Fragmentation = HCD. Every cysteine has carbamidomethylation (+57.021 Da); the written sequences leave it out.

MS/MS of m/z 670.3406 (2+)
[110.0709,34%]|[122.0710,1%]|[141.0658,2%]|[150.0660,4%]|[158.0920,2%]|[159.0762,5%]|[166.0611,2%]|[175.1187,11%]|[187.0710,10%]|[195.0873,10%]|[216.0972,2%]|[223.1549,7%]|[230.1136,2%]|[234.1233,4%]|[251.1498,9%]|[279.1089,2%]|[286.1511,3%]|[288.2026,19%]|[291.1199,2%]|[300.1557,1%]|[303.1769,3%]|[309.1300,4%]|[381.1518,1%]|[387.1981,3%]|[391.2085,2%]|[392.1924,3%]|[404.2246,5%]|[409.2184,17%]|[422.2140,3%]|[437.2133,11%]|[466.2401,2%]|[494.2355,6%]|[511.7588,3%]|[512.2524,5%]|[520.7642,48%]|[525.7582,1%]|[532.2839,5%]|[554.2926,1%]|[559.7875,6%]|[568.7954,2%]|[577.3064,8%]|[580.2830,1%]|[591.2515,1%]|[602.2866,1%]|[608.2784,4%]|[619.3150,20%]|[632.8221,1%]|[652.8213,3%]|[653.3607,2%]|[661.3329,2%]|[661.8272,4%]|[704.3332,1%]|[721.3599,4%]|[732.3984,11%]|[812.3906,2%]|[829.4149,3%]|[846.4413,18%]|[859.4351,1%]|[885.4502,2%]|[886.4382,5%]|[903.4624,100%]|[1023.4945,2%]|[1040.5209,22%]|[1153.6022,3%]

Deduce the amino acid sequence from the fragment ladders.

For the precursor at m/z 670.3406 in charge state 2+, the neutral mass is 1338.667 Da.

y ions, from the C-terminus, starting at water plus a proton (19.018):
y1 175.1187: +156.1009 = R
y2 303.1769: +128.0582 = Q
y3 404.2246: +101.0477 = T
y4 532.2839: +128.0593 = Q
y5 619.3150: +87.0311 = S
y6 732.3984: +113.0834 = L/I
y7 846.4413: +114.0429 = N
y8 903.4624: +57.0211 = G
y9 1040.5209: +137.0585 = H
y10 1153.6022: +113.0813 = L/I
MH+ - last y ion: 186.07 = a mass that would fit W, or A + D, or E + G

In the b series, reading runs from the N-terminus and begins at a proton (1.007):
b 187.0710: +186.0637 = a mass that would fit W, or A + D, or E + G
b 300.1557: +113.0847 = L/I
b 437.2133: +137.0576 = H
b 494.2355: +57.0222 = G
b 608.2784: +114.0429 = N
b 721.3599: +113.0815 = L/I

These steps get as far as [186.0637 Da]LHGNLSQTQR, leaving the gaps open. Any L could be I.

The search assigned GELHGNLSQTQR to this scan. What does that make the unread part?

186.0637 = GE (calculated 186.064)
Calculated mass 1338.664 Da; observed 1338.667 Da.

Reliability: 0.99
Ions assigned:
y1: 175.1187
y2: 303.1769
y3: 404.2246
y4: 532.2839
y5: 619.3150
y6: 732.3984
y7: 846.4413
y8: 903.4624
y9: 1040.5209
y9++: 520.7642
y10: 1153.6022
y10++: 577.3064
b2: 187.0710
b3: 300.1557
b4: 437.2133
b5: 494.2355
b6: 608.2784
b7: 721.3599
y1-NH3: 158.0920
y2-NH3: 286.1511
y3-NH3: 387.1981
y5-NH3: 602.2866
y7-NH3: 829.4149
y8-H2O: 885.4502
y8-NH3: 886.4382
y9-NH3: 1023.4945
y9-H2O++: 511.7588
y9-NH3++: 512.2524
y10-NH3++: 568.7954
y11-H2O++: 632.8221
b6-NH3: 591.2515
b7-NH3: 704.3332
a2: 159.0762
a4: 409.2184
a5: 466.2401
a6: 580.2830
p-H2O++: 661.3329
p-NH3++: 661.8272
int(HG): 195.0873
int(SQ): 216.0972
int(LH-CO): 223.1549
int(QT): 230.1136
int(LH): 251.1498
int(HGN): 309.1300
int(LHGN): 422.2140
imm H: 110.0709